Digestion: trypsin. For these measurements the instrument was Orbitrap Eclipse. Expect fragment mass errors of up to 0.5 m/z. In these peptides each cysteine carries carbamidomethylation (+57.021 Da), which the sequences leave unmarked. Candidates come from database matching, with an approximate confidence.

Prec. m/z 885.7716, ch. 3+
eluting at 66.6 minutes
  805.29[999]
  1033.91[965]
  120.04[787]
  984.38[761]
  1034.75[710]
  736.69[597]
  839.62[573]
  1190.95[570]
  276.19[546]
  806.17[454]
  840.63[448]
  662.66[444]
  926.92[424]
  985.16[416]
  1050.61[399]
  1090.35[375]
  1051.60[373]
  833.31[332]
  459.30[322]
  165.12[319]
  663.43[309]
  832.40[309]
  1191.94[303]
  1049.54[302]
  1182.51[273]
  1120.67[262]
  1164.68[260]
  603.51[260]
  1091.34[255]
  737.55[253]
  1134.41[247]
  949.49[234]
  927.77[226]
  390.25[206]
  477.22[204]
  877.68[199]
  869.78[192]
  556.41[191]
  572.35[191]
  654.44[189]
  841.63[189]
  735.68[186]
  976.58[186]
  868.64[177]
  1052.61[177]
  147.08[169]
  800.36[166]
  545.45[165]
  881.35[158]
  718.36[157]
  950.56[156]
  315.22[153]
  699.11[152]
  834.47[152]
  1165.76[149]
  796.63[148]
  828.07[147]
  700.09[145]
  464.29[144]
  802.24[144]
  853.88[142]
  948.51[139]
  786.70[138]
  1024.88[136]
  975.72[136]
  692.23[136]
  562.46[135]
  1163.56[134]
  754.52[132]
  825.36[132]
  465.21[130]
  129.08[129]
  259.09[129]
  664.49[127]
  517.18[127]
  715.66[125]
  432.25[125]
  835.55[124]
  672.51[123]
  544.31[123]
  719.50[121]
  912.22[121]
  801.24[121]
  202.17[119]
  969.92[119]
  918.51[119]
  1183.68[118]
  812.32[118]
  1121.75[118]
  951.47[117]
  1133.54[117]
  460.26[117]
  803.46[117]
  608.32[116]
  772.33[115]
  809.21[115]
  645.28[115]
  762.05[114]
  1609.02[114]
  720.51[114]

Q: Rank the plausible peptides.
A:
#1 FQNSIVDNEPDYLGSHPWGVRPK: firm, 99%

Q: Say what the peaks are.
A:
120.04 → immonium F
129.08 → y(1)-H2O+
147.08 → y(1)+
259.09 → b(2)-NH3+
276.19 → b(2)+
390.25 → b(3)+
459.30 → b(4)-H2O+
460.26 → b(4)-H2O+ M+1
477.22 → b(4)+
556.41 → y(5)+
572.35 → b(5)-H2O+
699.11 → y(12)++
805.29 → y(14)++
839.62 → y(7)+
869.78 → y(15)++
918.51 → b(8)+
926.92 → y(16)++
948.51 → b(17)-H2O++
976.58 → y(8)+
984.38 → y(17)++
1033.91 → y(18)++
1050.61 → b(18)++
1090.35 → y(19)++
1120.67 → y(10)+
1121.75 → y(10)+ M+1
1133.54 → y(20)++
1190.95 → y(21)++
1609.02 → y(14)+

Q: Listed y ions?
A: y1, y5, y7, y8, y10, y12, y14, y15, y16, y17, y18, y19, y20 and y21.